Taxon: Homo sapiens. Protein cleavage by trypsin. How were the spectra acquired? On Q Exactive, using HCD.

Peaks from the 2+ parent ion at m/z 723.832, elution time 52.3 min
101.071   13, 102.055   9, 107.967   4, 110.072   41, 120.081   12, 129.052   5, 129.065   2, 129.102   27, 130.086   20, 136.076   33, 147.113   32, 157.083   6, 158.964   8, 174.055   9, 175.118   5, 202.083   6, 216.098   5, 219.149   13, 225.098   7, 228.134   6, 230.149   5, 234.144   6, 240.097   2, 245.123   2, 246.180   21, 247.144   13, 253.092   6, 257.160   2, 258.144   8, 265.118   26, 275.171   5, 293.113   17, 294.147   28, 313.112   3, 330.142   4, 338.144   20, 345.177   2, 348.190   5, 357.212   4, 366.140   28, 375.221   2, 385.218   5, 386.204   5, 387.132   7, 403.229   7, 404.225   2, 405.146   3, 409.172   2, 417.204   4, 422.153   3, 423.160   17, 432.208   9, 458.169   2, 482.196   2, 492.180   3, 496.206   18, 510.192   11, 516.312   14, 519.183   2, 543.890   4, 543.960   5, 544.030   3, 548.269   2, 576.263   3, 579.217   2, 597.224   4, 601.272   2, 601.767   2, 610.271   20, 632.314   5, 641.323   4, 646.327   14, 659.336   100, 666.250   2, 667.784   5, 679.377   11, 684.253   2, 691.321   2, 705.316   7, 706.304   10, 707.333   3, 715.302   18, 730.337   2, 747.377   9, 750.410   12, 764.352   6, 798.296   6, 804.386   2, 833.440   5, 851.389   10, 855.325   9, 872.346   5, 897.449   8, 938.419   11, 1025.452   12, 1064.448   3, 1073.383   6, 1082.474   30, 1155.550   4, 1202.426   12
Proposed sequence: YEEQM[+15.9949]AYLQQK, 0.99
Mods: oxidation on M5
Formula: C63H95N15O22S
Monoisotopic mass: 1445.6497 Da
Backbone bonds with an ion: 9 of 10
Residues whose order the peaks leave open: Y1-E2
Peak assignments: 147.113 y1, 275.171 y2, 403.229 y3, 516.312 y4, 679.377 y5, 750.410 y6, 897.449 y7, 293.113 b2, 422.153 b3, 129.102 y1-H2O, 130.086 y1-NH3, 257.160 y2-H2O, 258.144 y2-NH3, 385.218 y3-H2O, 386.204 y3-NH3, 265.118 a2, 348.190 int(AYL), 387.132 int(EQM[+15.9949]-H2O), 405.146 int(EQM[+15.9949]), 101.071 immonium Q, 102.055 immonium E, 136.076 immonium Y